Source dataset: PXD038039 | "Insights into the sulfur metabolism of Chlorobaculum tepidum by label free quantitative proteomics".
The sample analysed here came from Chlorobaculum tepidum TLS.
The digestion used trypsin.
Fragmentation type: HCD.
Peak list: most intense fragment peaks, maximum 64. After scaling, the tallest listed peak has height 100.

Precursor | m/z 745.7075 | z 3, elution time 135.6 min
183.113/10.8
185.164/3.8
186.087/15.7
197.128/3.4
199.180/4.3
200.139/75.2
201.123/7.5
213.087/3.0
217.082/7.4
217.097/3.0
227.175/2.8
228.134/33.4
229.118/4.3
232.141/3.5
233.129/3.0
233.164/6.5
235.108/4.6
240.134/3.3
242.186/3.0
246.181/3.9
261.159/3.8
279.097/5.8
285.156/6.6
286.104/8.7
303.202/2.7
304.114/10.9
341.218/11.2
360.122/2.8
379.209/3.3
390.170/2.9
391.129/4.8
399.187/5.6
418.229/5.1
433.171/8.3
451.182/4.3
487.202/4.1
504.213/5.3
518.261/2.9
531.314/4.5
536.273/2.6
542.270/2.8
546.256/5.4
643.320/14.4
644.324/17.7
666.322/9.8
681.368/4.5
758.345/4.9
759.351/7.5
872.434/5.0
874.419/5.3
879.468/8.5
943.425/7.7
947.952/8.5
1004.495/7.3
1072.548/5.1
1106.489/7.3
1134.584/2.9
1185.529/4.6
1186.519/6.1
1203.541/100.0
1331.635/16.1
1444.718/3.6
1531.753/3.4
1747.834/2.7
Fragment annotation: internal SI-H2O at 183.113, internal GQ at 186.087, internal II-CO at 199.180, a2 at 200.139, internal SI at 201.123, internal SE at 217.082, internal FS-H2O at 217.097, internal II at 227.175, b2 at 228.134, y2 at 232.141, internal IF-CO at 233.164, internal FS at 235.108, internal IK at 242.186, internal IF at 261.159, internal SES-H2O at 286.104, internal SES at 304.114, b3 at 341.218, y3 at 379.209, internal FSES at 451.182, y4 at 542.270, y5 at 643.320, y11^2 at 666.322, y6 at 758.345, y15^2 at 874.419, y8 at 943.425, y16^2 at 947.952, y17^2 at 1004.495, y9 at 1106.489, y10-H2O at 1185.529, y10-NH3 at 1186.519, y10 at 1203.541, y11 at 1331.635, y12 at 1444.718, y13 at 1531.753, y15 at 1747.834
Leading candidate: NIIFSESIKPYGQDTYFGR
Match confidence: 99%
Formula: C103H151N25O31; Mass error: -0.1 ppm; Explained intensity: 74%; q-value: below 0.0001; Neutral mass: 2234.101 Da; Order not shown by the fragments: N1-I2, S5-E6, G12-Q13, G18-R19